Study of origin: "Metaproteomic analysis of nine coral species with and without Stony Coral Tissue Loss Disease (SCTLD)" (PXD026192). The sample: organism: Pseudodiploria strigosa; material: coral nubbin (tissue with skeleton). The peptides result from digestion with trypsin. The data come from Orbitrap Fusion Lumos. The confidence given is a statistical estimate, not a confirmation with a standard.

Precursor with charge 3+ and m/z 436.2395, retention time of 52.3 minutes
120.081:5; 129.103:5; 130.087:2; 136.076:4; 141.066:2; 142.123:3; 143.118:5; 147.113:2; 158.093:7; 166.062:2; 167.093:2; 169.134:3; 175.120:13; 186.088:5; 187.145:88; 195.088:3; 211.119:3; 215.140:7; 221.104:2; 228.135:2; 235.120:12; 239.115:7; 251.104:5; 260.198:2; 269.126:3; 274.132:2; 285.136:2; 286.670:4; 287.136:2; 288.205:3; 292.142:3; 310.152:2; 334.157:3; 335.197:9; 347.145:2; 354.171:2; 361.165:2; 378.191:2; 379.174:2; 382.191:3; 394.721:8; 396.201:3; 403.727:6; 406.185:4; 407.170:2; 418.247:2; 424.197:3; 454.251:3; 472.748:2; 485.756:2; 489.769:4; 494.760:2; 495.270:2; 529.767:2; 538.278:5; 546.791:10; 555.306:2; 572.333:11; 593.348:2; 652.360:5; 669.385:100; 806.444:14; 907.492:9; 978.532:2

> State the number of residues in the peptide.
Its length is 11 residues.

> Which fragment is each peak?
y1 +R 175.12 | y2 +I 288.21 | y4 +HF 572.33 | y4++ 286.67 | y5 +P 669.39 | y5++ 335.20 | y6 +H 806.44 | y6++ 403.73 | y7 +T 907.49 | y7++ 454.25 | y8 +A 978.53 | y8++ 489.77 | y9++ +N 546.79 | b2 +TL 215.14 | y1-NH3 158.09 | y3-NH3 418.25 | y4-NH3 555.31 | y5-NH3 652.36 | y9-NH3++ 538.28 | a2 187.15 | int(NA) 186.09 | int(TH-CO) 211.12 | int(TH-H2O) 221.10 | int(LN) 228.14 | int(HP) 235.12 | int(TH) 239.12 | int(NAT-H2O) 269.13 | int(HF) 285.14 | int(NAT) 287.14 | int(ATH-H2O) 292.14 | int(ATH) 310.15 | int(PHF) 382.19 | int(NATH) 424.20 | int(PHFI) 495.27 | F immonium 120.08

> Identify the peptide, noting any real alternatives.
TLNATHPHFIR 0.99